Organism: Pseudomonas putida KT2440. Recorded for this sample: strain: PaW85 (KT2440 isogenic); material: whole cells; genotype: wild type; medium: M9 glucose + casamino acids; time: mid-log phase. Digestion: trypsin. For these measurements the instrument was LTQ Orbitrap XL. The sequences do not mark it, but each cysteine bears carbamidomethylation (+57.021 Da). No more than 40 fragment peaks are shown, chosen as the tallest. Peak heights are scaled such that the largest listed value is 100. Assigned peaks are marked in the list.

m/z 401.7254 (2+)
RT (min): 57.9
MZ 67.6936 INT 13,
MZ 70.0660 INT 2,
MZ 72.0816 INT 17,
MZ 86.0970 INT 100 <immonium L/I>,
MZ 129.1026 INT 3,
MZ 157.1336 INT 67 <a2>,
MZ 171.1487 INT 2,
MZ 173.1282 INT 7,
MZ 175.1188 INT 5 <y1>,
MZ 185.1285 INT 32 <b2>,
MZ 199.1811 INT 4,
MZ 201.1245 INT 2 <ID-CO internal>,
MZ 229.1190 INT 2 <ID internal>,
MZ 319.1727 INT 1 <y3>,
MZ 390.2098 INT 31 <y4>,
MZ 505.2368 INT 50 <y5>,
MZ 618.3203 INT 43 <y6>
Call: ALIDASGR
Match confidence: probable, 95%
PTMs: none
Formula: C33H59N11O12
Explained intensity: 87%
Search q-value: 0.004
Species: Pseudomonas putida
Neutral mass: 801.436 Da